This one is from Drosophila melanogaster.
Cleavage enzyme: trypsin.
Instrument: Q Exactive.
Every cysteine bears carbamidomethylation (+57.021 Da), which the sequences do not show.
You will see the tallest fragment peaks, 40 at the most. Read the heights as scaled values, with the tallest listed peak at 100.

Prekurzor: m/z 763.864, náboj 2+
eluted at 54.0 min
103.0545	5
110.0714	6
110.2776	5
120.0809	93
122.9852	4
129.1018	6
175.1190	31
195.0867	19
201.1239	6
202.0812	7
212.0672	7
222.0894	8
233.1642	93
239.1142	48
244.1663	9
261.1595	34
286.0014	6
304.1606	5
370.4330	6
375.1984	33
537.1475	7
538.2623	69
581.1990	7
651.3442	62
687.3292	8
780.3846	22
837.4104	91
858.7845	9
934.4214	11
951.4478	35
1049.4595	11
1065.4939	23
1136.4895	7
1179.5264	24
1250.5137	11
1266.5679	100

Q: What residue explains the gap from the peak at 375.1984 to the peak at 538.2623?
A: Observed 163.0639, residue mass 163.0633, matched to tyrosine (Y).

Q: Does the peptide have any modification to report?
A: No, none to report.

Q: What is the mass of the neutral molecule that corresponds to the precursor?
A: Neutral mass: 1525.713 Da; formula: (m/z − 1.00728) × 2.

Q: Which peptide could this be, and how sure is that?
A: FLSNNNGEIYAER [0.99]

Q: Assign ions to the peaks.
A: 175.1190 [y1+], 304.1606 [y2+], 375.1984 [y3+], 538.2623 [y4+], 651.3442 [y5+], 780.3846 [y6+], 837.4104 [y7+], 951.4478 [y8+], 1065.4939 [y9+], 1179.5264 [y10+], 1266.5679 [y11+], 261.1595 [b2+], 934.4214 [y8-NH3+], 233.1642 [a2+], 201.1239 [int. LS], 202.0812 [int. SN], 120.0809 [F immonium]

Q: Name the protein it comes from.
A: Cilia- and flagella-associated protein 43 (Dmel\CG17687, Q9VU57), residues 296 to 308 (other genes whose proteins hold it: 1).

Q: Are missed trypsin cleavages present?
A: No missed cleavages.